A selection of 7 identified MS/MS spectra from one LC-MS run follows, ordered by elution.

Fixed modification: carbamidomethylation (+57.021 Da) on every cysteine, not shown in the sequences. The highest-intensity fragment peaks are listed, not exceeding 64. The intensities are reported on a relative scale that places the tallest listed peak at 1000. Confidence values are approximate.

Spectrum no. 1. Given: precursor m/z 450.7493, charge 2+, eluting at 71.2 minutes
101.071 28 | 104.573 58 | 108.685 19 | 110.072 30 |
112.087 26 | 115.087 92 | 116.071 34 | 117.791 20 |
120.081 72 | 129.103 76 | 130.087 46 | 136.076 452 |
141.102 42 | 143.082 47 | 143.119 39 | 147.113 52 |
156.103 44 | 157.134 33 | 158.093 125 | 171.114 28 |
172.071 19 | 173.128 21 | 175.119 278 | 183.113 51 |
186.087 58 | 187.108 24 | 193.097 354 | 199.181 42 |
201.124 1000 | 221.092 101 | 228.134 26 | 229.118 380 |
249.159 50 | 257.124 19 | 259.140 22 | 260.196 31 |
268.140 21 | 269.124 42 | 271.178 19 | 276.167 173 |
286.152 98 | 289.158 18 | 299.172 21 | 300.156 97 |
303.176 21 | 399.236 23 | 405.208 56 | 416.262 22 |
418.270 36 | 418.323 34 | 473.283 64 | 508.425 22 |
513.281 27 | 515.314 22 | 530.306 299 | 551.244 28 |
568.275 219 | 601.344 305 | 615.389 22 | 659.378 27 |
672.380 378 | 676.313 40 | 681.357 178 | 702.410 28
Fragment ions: 175.119 -> y1 +R; 303.176 -> y2 +Q; 416.262 -> y3 +I; 473.283 -> y4 +G; 530.306 -> y5 +G; 601.344 -> y6 +A; 672.380 -> y7 +A; 229.118 -> b2 +DL; 300.156 -> b3 +A; 158.093 -> y1-NH3; 286.152 -> y2-NH3; 399.236 -> y3-NH3; 513.281 -> y5-NH3; 201.124 -> a2; 115.087 -> internal-AA-CO; 143.082 -> internal-AA; 143.119 -> internal-GI-CO; 171.114 -> internal-GI; 186.087 -> internal-AGG; 228.134 -> internal-GGI; 257.124 -> internal-AAGG; 299.172 -> internal-GIQ; 101.071 -> imm(Q); 112.087 -> imm(R-NH3)
Possible peptides:
1. DLAAGGIQR, probability 0.99
Monoisotopic mass: 899.4825 Da
Precursor mass error: +1.7 ppm
Share of listed intensity explained: 57%
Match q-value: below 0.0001
Order taken from the database: D1-L2

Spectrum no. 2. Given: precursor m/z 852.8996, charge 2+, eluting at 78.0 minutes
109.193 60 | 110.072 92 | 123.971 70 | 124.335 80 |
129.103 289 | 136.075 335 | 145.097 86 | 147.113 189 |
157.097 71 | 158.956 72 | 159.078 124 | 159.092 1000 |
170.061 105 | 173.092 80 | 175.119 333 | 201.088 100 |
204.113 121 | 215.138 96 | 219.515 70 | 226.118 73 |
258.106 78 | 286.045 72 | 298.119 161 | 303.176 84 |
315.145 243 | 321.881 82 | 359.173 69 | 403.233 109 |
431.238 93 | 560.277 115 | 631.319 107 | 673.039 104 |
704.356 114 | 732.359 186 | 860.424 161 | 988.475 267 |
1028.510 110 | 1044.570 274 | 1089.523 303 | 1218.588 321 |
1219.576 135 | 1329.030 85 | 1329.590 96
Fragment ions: 175.119 -> y1 +R; 303.176 -> y2 +Q; 431.238 -> y3 +Q; 560.277 -> y4 +E; 631.319 -> y5 +A; 732.359 -> y6 +T; 860.424 -> y7 +Q; 988.475 -> y9 +GA; 1089.523 -> y10 +T; 1218.588 -> y11 +E; 173.092 -> b2 +TA; 359.173 -> b3 +W; 1329.590 -> y12-NH3; 145.097 -> a2; 159.078 -> internal-TG; 201.088 -> internal-AE; 315.145 -> internal-WQ; 159.092 -> imm(W)
Possible peptides:
1. TAWQETGAQTAEQQR, probability 0.99
Monoisotopic mass: 1703.7863 Da
Precursor mass error: -1.0 ppm
Share of listed intensity explained: 55%
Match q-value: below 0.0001
Order taken from the database: T1-A2, G7-A8

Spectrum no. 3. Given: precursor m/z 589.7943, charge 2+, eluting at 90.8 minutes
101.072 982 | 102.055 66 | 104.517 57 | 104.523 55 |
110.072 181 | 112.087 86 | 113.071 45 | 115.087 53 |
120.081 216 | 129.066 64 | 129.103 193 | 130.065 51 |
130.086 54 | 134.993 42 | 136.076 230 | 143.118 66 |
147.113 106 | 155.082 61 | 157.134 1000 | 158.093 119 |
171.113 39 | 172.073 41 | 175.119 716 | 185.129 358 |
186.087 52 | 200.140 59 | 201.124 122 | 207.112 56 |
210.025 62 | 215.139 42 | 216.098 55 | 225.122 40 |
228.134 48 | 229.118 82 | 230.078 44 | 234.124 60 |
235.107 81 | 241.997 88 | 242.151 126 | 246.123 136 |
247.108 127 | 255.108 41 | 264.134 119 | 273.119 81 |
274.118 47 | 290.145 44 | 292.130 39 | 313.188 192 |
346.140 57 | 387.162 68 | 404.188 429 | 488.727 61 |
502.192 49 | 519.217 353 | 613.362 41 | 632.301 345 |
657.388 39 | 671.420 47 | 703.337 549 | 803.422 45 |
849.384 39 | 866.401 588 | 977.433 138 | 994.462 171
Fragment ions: 175.119 -> y1 +R; 290.145 -> y2 +D; 404.188 -> y3 +N; 519.217 -> y4 +D; 632.301 -> y5 +I; 703.337 -> y6 +A; 866.401 -> y7 +Y; 994.462 -> y8 +Q; 185.129 -> b2 +AL; 313.188 -> b3 +Q; 158.093 -> y1-NH3; 273.119 -> y2-NH3; 387.162 -> y3-NH3; 502.192 -> y4-NH3; 977.433 -> y8-NH3; 488.727 -> y8-H2O 2+; 157.134 -> a2; 201.124 -> internal-ID-CO; 207.112 -> internal-YA-CO; 229.118 -> internal-ID; 230.078 -> internal-DN; 235.107 -> internal-YA; 242.151 -> internal-LQ; 264.134 -> internal-QY-CO; 292.130 -> internal-QY; 101.072 -> imm(Q); 112.087 -> imm(R-NH3); 136.076 -> imm(Y)
Possible peptides:
1. ALQYAIDNDR, probability 0.99
Monoisotopic mass: 1177.5728 Da
Precursor mass error: +1.1 ppm
Share of listed intensity explained: 74%
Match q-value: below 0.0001
Order taken from the database: A1-L2

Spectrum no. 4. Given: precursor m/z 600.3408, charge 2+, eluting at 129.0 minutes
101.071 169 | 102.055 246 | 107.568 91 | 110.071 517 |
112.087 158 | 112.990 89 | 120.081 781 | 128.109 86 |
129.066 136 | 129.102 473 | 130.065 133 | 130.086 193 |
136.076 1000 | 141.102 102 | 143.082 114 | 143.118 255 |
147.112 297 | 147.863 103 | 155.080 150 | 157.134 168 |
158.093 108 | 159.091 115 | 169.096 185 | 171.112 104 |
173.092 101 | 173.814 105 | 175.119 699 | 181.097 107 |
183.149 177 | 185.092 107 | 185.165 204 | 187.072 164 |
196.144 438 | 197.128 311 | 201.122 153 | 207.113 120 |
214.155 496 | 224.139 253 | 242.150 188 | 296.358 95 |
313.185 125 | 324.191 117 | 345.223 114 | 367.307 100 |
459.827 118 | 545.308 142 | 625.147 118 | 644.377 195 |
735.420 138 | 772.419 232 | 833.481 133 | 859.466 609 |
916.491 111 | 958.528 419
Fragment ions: 175.119 -> y1 +R; 345.223 -> y3 +LG; 545.308 -> y5 +AE; 644.377 -> y6 +V; 772.419 -> y8 +GA; 859.466 -> y9 +S; 958.528 -> y10 +V; 242.150 -> b2 +QL; 158.093 -> y1-NH3; 224.139 -> b2-H2O; 324.191 -> b3-NH3; 101.071 -> a1; 214.155 -> a2; 102.055 -> imm(E); 112.087 -> imm(R-NH3)
Possible peptides:
1. QLVSGAVAELGR, probability 0.99
Monoisotopic mass: 1198.6670 Da
Precursor mass error: +0.1 ppm
Share of listed intensity explained: 34%
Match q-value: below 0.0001
Order taken from the database: Q1-L2, G5-A6, A8-E9, L10-G11

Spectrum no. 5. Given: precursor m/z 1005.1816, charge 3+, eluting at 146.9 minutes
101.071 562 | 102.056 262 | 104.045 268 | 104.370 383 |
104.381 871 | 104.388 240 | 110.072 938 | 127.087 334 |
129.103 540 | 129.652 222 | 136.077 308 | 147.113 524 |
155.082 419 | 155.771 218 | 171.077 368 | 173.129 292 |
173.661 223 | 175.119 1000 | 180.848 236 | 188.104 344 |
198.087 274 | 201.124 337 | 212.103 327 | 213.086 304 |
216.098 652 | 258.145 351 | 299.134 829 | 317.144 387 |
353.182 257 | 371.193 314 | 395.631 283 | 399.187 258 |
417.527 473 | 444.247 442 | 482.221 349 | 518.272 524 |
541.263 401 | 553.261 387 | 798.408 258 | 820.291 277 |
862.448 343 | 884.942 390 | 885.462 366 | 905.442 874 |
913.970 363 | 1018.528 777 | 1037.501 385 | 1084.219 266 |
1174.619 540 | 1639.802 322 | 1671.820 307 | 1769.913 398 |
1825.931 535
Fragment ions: 147.113 -> y1 +K; 518.272 -> y4 +HAY; 905.442 -> y9; 1018.528 -> y10 +I; 1174.619 -> y12 +GV; 1671.820 -> y17; 884.942 -> y18 2+ +P; 1825.931 -> y19 +G; 216.098 -> b2 +QS; 317.144 -> b3 +T; 129.103 -> y1-H2O; 198.087 -> b2-H2O; 299.134 -> b3-H2O; 399.187 -> b4-NH3; 101.071 -> a1; 188.104 -> a2; 127.087 -> internal-GP-CO; 155.082 -> internal-GP; 173.129 -> internal-TV-CO; 201.124 -> internal-TV; 258.145 -> internal-TVG; 102.056 -> imm(E); 110.072 -> imm(H); 136.077 -> imm(Y)
Possible peptides:
1. QSTVTAGETITVGPPGSQQGVITGGTAHAYK, probability 0.90
Monoisotopic mass: 3012.5152 Da
Precursor mass error: +2.6 ppm
Share of listed intensity explained: 52%
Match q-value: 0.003
Order taken from the database: Q1-S2, V4-V12, P15-Q19, G20-V21, T23-A27, H28-Y30

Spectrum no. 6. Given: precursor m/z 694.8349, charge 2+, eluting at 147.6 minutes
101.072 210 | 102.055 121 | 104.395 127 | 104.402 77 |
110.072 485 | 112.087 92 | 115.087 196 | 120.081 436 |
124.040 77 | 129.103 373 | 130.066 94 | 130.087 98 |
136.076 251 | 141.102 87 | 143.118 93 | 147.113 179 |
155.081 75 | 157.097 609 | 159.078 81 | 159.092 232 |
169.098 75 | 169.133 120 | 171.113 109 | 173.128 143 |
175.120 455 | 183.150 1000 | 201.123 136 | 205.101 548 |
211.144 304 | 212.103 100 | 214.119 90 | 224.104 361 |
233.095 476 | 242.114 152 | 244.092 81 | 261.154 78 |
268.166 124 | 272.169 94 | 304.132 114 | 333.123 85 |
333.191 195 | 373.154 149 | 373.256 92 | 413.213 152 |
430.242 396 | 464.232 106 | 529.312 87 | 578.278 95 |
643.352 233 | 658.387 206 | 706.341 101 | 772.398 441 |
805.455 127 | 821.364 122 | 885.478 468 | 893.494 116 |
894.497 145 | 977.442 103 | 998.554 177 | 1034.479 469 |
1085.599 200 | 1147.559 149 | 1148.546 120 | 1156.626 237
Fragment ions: 147.113 -> y1 +K; 333.191 -> y2 +W; 464.232 -> y3 +M; 578.278 -> y4 +N; 706.341 -> y5 +Q; 821.364 -> y6 +D; 977.442 -> y8 +GV; 1034.479 -> y9 +G; 1147.559 -> y10 +L; 242.114 -> b3 +GSP; 129.103 -> y1-H2O; 130.087 -> y1-NH3; 224.104 -> b3-H2O; 214.119 -> a3; 101.072 -> imm(Q); 159.092 -> imm(W)
Possible peptides:
1. GSPLGGVDQNMWK, probability 0.99
Monoisotopic mass: 1387.6554 Da
Precursor mass error: -0.1 ppm
Share of listed intensity explained: 23%
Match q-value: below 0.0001
Order taken from the database: G1-P3, G6-V7
Probably mixed in: TMASLIENVPASR, charge 2, m/z 694.86; its peaks: 175.120 -> y1; 233.095 -> b2; 304.132 -> b3; 430.242 -> y4; 529.312 -> y5; 643.352 -> y6; 772.398 -> y7; 885.478 -> y8; 1085.599 -> y10; 1156.626 -> y11

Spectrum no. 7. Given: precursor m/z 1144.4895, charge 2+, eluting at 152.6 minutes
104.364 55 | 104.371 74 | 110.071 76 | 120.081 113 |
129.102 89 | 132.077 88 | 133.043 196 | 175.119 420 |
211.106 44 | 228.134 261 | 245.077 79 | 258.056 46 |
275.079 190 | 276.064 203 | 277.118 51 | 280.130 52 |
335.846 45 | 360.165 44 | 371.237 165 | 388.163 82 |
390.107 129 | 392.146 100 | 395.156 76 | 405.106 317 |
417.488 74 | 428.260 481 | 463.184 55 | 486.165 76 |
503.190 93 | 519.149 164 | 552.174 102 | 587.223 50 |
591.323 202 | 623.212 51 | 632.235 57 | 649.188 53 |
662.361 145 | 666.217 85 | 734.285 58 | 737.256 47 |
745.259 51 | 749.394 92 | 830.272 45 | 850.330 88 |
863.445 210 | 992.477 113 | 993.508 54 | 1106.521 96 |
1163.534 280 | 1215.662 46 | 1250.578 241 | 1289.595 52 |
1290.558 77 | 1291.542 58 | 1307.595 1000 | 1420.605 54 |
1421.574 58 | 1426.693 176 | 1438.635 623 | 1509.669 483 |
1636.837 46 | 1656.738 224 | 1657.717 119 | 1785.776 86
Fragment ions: 175.119 -> y1 +R; 371.237 -> y3 +PV; 428.260 -> y4 +G; 591.323 -> y5 +Y; 662.361 -> y6 +A; 749.394 -> y7 +S; 863.445 -> y8 +N; 992.477 -> y9 +E; 1106.521 -> y10 +N; 1163.534 -> y11 +G; 1250.578 -> y12 +S; 1307.595 -> y13 +G; 1438.635 -> y14 +M; 1509.669 -> y15 +A; 1656.738 -> y16 +F; 1785.776 -> y17 +E; 228.134 -> b2 +LN; 388.163 -> b3 +C; 503.190 -> b4 +D; 632.235 -> b5 +E; 850.330 -> b7 +FA; 1289.595 -> y13-H2O; 1290.558 -> y13-NH3; 211.106 -> b2-NH3; 486.165 -> b4-NH3; 360.165 -> a3; 245.077 -> internal-DE; 275.079 -> internal-NC; 276.064 -> internal-CD; 277.118 -> internal-EF; 390.107 -> internal-NCD; 392.146 -> internal-DEF; 405.106 -> internal-CDE; 463.184 -> internal-DEFA; 519.149 -> internal-NCDE; 552.174 -> internal-CDEF; 120.081 -> imm(F); 133.043 -> imm(C(cam))
Possible peptides:
1. LNCDEFAMGSGNENSAYGPVR, probability 0.99
Monoisotopic mass: 2286.9634 Da
Precursor mass error: +0.5 ppm
Share of listed intensity explained: 81%
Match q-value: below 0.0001
Order taken from the database: L1-N2, P19-V20

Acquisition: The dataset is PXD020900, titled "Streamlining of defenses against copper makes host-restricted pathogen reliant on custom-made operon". The sample comes from Bordetella bronchiseptica. Conditions of this sample: material: cells; medium: Stainer-Scholte medium. Enzymatic digestion was performed using trypsin. Spectrometer: Q Exactive.